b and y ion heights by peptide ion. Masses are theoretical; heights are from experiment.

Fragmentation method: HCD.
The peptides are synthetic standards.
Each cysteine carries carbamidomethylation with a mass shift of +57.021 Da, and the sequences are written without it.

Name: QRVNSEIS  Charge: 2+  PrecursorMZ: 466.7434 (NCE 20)
106.050 32 y1
219.134 272 y2
285.167 11 b2
293.159 6 b5 2+
348.177 6 y3
357.680 402 b6 2+
384.235 6 b3
414.222 264 b7 2+
435.209 6 y4
498.278 25 b4
585.310 21 b5
648.320 5 y6
714.353 999 b6
827.437 137 b7

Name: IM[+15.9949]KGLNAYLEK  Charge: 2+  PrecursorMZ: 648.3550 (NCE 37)
147.113 736 y1
261.127 326 b2
389.239 501 y3
446.243 82 b4
518.295 246 y9 2+
552.303 367 y4
559.327 23 b5
591.813 161 y10 2+
623.340 218 y5
673.370 15 b6
737.383 300 y6
744.407 96 b7
850.467 154 y7
907.471 999 b8
907.488 999 y8
1035.583 562 y9

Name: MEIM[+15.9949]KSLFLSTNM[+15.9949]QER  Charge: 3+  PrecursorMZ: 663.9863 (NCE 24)
175.119 144 y1
261.090 440 b2
304.162 85 y2
347.153 100 y5 2+
374.174 92 b3
397.677 165 y6 2+
425.214 36 b7 2+
432.220 89 y3
441.193 359 y7 2+
497.735 157 y8 2+
498.748 225 b8 2+
521.210 86 b4
555.290 178 b9 2+
571.269 115 y9 2+
579.255 225 y4
598.806 95 b10 2+
649.305 147 b5
693.298 512 y5
735.375 98 y12 2+
779.869 43 b13 2+
794.346 464 y6
808.892 98 y13 2+
849.421 264 b7
865.434 475 y14 2+
881.378 999 y7
929.956 203 y15 2+
994.462 278 y8
996.489 482 b8
1109.573 184 b9
1141.531 96 y9
1196.605 44 b10

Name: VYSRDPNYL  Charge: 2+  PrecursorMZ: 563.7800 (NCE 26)
132.102 128 y1
263.139 183 b2
295.165 290 y2
350.171 16 b3
359.680 7 b6 2+
416.701 182 b7 2+
498.233 252 b8 2+
506.261 88 y4
506.272 88 b4
514.246 24 y8 2+
621.288 180 y5
621.299 180 b5
718.352 34 b6
777.389 25 y6
832.395 999 b7
864.421 796 y7
995.458 280 b8
1027.484 228 y8

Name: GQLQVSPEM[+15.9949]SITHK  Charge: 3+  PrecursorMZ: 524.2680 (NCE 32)
147.113 257 y1
186.087 977 b2
284.172 145 y2
299.171 185 b3
366.689 30 y6 2+
385.219 198 y3
427.230 37 b4
479.737 999 y8 2+
498.303 63 y4
523.253 559 y9 2+
572.787 169 y10 2+
585.336 196 y5
636.816 54 y11 2+
693.358 143 y12 2+
732.371 146 y6
839.426 29 b8
861.413 96 y7
958.466 425 y8
1045.498 328 y9
1144.567 226 y10

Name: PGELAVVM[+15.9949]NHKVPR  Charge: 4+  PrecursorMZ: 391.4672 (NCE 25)
155.081 40 b2
175.119 22 y1
250.171 3 y4 2+
272.172 111 y2
284.124 250 b3
299.829 3 y7 3+
318.701 27 y5 2+
332.852 79 y8 3+
365.875 65 y9 3+
371.240 72 y3
375.722 57 y6 2+
389.554 6 y10 3+
397.208 333 b4
398.210 60 b11 3+
449.240 360 y7 2+
468.245 379 b5
498.774 999 y8 2+
499.335 58 y4
548.308 364 y9 2+
567.314 67 b6
583.827 37 y10 2+
636.394 34 y5
640.369 5 y11 2+
666.382 2 b7
733.401 6 y13 2+
750.437 42 y6
897.472 8 y7

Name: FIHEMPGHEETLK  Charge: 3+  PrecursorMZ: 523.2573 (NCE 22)
147.113 63 y1
261.160 112 b2
378.698 63 y6 2+
398.219 116 b3
455.735 105 y8 2+
475.221 20 b8 2+
490.287 17 y4
521.255 100 y9 2+
527.261 47 b4
539.742 24 b9 2+
585.777 173 y10 2+
619.330 75 y5
654.306 999 y11 2+
658.302 23 b5
710.848 26 y12 2+
711.330 63 b12 2+
812.376 25 b7
910.463 24 y8

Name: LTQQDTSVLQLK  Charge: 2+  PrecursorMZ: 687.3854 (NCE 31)
147.113 337 y1
215.139 406 b2
260.197 600 y2
343.198 101 b3
388.255 530 y3
452.261 8 y8 2+
471.256 100 b4
501.340 907 y4
580.320 122 y10 2+
586.283 86 b5
600.408 343 y5
630.843 104 y11 2+
687.440 635 y6
774.363 19 b7
788.488 651 y7
873.431 34 b8
903.515 999 y8
986.515 18 b9
1031.573 797 y9
1114.574 18 b10
1159.632 237 y10
1227.658 10 b11
1260.679 55 y11

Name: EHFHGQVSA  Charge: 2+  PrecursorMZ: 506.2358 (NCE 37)
177.087 999 y2
267.109 504 b2
276.122 53 b4 2+
276.155 50 y3
368.662 718 b6 2+
414.177 347 b3
418.196 62 b7 2+
461.712 18 b8 2+
551.236 161 b4
598.294 24 y6
608.258 382 b5
736.316 779 b6
745.363 25 y7
835.385 81 b7
922.417 12 b8

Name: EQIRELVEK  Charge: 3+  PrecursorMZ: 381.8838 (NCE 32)
147.113 999 y1
188.116 24 y3 2+
258.108 45 b2
276.155 470 y2
375.224 430 y3
387.229 624 y6 2+
443.771 332 y7 2+
488.308 79 y4
507.801 36 y8 2+
527.294 24 b4
617.350 171 y5
656.336 32 b5
769.420 28 b6
773.452 13 y6
868.489 36 b7